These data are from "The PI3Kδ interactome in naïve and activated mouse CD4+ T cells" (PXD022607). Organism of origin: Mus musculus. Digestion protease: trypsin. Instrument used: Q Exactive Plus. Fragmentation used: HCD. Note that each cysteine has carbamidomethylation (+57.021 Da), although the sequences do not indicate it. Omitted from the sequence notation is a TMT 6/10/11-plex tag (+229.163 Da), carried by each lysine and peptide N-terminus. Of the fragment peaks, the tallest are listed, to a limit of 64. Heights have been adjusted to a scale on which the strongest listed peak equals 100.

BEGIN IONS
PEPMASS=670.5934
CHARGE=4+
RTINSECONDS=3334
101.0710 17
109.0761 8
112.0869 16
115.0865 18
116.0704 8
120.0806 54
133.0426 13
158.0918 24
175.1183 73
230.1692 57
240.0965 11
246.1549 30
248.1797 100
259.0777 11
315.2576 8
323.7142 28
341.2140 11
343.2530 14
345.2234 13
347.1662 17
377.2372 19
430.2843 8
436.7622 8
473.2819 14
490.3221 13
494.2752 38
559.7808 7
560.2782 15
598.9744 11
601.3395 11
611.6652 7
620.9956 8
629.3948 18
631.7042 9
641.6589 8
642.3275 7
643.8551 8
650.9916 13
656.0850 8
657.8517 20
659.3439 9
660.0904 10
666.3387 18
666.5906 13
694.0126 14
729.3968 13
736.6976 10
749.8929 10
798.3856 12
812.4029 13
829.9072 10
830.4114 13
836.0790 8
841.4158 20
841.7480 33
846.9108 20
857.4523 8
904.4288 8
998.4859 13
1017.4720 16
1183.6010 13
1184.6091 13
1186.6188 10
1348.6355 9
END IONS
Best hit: FLRPEDSTRPSCFQQQQGLR [99%]
Mods: only the fixed ones
Theoretical neutral mass: 2678.3550 Da
Precursor error: -3.9 ppm
Source protein: Phosphoribosylformylglycinamidine synthase (Pfas, Q5SUR0)
Protein positions: 283-302
Organism: Mus musculus
Peak assignments: 101.0710 -> immonium Q, 112.0869 -> immonium R-NH3, 120.0806 -> immonium F, 133.0426 -> immonium C(cam), 158.0918 -> y1-NH3, 175.1183 -> y1, 230.1692 -> cleaved tag, 323.7142 -> b3^2, 345.2234 -> y3, 377.2372 -> b1, 436.7622 -> b5^2, 473.2819 -> y4, 490.3221 -> b2, 494.2752 -> b6^2, 601.3395 -> y5, 629.3948 -> b3-NH3, 650.9916 -> b14^3, 657.8517 -> b9-NH3^2, 666.3387 -> precursor-NH3^4, 666.5906 -> precursor-NH3^4 isotope, 729.3968 -> y6, 749.8929 -> b11-NH3^2, 829.9072 -> b12-NH3^2, 830.4114 -> b12-NH3^2 isotope, 846.9108 -> y14^2, 857.4523 -> y7, 904.4288 -> y15^2, 1017.4720 -> y17^2, 1348.6355 -> y11